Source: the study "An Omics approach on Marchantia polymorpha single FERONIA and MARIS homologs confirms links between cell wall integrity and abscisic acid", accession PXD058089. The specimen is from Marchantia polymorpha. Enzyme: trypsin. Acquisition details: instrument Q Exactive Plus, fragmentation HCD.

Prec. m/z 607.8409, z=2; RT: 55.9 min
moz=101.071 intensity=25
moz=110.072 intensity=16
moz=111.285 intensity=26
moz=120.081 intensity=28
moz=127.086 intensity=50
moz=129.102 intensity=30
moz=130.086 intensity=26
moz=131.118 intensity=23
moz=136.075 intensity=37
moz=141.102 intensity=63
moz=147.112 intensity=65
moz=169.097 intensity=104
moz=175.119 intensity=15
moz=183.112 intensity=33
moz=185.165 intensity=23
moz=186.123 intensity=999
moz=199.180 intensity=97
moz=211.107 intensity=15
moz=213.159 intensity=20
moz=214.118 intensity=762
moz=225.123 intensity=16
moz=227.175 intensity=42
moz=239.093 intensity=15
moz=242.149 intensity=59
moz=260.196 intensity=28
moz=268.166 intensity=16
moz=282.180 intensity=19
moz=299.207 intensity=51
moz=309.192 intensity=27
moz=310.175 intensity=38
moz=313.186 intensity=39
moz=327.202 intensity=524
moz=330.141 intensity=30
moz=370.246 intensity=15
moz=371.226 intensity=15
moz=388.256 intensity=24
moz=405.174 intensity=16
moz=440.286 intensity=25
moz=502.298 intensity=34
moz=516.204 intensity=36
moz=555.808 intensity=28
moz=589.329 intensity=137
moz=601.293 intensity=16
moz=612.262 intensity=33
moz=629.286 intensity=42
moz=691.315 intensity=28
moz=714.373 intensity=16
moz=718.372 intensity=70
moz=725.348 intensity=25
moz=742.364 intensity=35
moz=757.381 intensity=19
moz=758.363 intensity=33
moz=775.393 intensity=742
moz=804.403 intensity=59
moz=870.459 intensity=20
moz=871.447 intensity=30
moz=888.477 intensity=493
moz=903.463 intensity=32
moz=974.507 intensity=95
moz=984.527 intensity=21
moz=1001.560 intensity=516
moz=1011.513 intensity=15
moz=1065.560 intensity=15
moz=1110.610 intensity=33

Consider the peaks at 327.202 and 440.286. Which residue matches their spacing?
For a gap of 113.084, the match is leucine or isoleucine (L/I), with residue mass 113.084.

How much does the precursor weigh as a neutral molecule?
Applying (m/z − 1.00728) × 2 yields 1213.667 Da.

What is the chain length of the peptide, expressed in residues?
Residue count: 11.

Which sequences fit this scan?
  NVLLGESNQLK: 0.99

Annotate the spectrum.
147.112 = y1, 260.196 = y2, 388.256 = y3, 502.298 = y4, 589.329 = y5, 718.372 = y6, 775.393 = y7, 888.477 = y8, 1001.560 = y9, 214.118 = b2, 327.202 = b3, 440.286 = b4, 129.102 = y1-H2O, 130.086 = y1-NH3, 370.246 = y3-H2O, 371.226 = y3-NH3, 757.381 = y7-H2O, 758.363 = y7-NH3, 870.459 = y8-H2O, 871.447 = y8-NH3, 984.527 = y9-NH3, 309.192 = b3-H2O, 310.175 = b3-NH3, 186.123 = a2, 299.207 = a3, 185.165 = VL-CO internal, 199.180 = LL-CO internal, 213.159 = VL internal, 227.175 = LL internal, 330.141 = SNQ internal, 101.071 = imm. Q
Looks chimeric with: IQAVIEAGVC(cam)R (2+), giving 175.119 = y1, 242.149 = b2, 313.186 = b3, 691.315 = y6, 804.403 = y7, 974.507 = y9